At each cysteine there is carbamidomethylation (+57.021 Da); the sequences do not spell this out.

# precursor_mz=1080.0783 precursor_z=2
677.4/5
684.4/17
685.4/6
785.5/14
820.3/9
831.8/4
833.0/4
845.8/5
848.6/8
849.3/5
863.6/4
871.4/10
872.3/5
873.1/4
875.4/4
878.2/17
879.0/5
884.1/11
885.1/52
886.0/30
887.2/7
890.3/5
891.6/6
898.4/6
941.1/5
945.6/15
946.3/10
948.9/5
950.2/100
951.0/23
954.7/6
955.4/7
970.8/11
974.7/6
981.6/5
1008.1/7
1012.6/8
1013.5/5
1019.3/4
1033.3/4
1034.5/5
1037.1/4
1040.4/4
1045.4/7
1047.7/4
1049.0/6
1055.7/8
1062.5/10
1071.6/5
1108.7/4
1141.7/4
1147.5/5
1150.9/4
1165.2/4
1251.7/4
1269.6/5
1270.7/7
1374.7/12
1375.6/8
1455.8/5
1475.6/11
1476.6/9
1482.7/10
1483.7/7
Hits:
* FLPGYVGGVQEGAVTPAGVVNK | probable, 90%
Modifications: none
Theoretical neutral mass: 2158.1423 Da
Share of listed intensity explained: 39%
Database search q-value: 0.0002
Protein: 7-dehydrocholesterol reductase (DHCR7, F6TQP5)
Taxon: Equus caballus
Measured neutral mass: 2158.142 Da
Residues whose order the peaks leave open: F1-L2, P3-V6, G7-V9, A13-V14, P16-K22
Peaks accounted for: 677.4: b6, 684.4: y7, 685.4: y7 13C, 785.5: y8, 890.3: b9, 950.2: y20^2, 955.4: y10, 1012.6: y11, 1013.5: y11 13C, 1141.7: y12, 1147.5: b11, 1251.7: y13-H2O, 1269.6: y13, 1374.7: b14, 1375.6: b14 13C, 1475.6: b15, 1476.6: b15 13C, 1482.7: y16, 1483.7: y16 13C

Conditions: This one is from Equus caballus. Digestion: trypsin. Data acquired on Orbitrap Fusion. Expect fragment mass errors of up to 0.5 m/z.